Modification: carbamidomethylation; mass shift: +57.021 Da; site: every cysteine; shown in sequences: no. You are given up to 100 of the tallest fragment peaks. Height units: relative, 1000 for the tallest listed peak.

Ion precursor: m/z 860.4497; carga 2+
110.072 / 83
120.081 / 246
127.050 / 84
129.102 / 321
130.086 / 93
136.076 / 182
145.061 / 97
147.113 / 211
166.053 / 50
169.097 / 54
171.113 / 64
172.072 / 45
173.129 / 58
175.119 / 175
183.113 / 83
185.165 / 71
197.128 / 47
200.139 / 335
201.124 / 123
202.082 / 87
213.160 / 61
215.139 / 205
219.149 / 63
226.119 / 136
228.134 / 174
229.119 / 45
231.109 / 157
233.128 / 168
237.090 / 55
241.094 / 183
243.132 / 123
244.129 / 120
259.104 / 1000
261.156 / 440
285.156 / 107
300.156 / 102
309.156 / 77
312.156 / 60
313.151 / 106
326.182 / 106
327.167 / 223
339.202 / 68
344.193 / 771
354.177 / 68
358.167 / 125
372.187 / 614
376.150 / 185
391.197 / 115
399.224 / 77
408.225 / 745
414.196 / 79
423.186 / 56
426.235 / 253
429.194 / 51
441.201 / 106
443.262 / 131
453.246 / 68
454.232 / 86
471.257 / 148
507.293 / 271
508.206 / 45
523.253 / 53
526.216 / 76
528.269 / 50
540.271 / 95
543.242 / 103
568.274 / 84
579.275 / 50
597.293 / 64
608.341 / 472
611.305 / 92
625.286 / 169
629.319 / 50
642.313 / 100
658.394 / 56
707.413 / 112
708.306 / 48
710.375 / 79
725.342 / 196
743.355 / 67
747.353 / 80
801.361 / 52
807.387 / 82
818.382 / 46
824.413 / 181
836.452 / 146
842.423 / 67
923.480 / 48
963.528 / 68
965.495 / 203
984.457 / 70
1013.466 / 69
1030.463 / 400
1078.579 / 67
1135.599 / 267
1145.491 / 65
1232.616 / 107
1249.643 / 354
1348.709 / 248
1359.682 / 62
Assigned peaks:
| m/z | ion |
|---|---|
| 147.113 | y1 +K |
| 261.156 | y2 +N |
| 408.225 | y3 +F |
| 507.293 | y4 +V |
| 608.341 | y5 +T |
| 707.413 | y6 +V |
| 836.452 | y7 +E |
| 965.495 | y8 +E |
| 1078.579 | y9 +L |
| 1135.599 | y10 +G |
| 1249.643 | y11 +N |
| 1348.709 | y12 +V |
| 145.061 | b2 +GS |
| 259.104 | b3 +N |
| 372.187 | b4 +I |
| 471.257 | b5 +V |
| 129.102 | y1-18 |
| 130.086 | y1-17 |
| 244.129 | y2-17 |
| 391.197 | y3-17 |
| 1232.616 | y11-17 |
| 127.050 | b2-18 |
| 241.094 | b3-18 |
| 354.177 | b4-18 |
| 453.246 | b5-18 |
| 454.232 | b5-17 |
| 568.274 | b6-17 |
| 231.109 | a3 |
| 344.193 | a4 |
| 443.262 | a5 |
| 171.113 | internal GL |
| 172.072 | internal NG |
| 173.129 | internal VT-28 |
| 183.113 | internal VT-18 |
| 185.165 | internal IV-28 |
| 200.139 | internal NI-28 |
| 201.124 | internal VT |
| 202.082 | internal SN |
| 213.160 | internal IV |
| 215.139 | internal LE-28 |
| 228.134 | internal NI |
| 229.119 | internal EV |
| 243.132 | internal LE |
| 285.156 | internal NGL |
| 300.156 | internal GLE |
| 414.196 | internal NGLE |
| 120.081 | immonium F |
Top candidate: GSNIVNGLEEVTVFNK (0.99)
Precursor error: +0.5 ppm
Intensity explained: 65%
Bonds covered: 14 of 15
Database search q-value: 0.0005
Neutral mass: 1718.885 Da
Order taken from the database: G1-S2

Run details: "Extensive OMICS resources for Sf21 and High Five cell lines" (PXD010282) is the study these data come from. Organisms in this study: Spodoptera frugiperda and Trichoplusia ni. Experimental condition: strain: Sf21; material: cells; extract: tryptic peptides, high pH reversed-phase prefractionated; method: MaxQuant Andromeda peak list, HCD FTMS. Cleavage enzyme: trypsin. Fragment m/z values are singly charged equivalents where a charge could be assigned, and as recorded otherwise.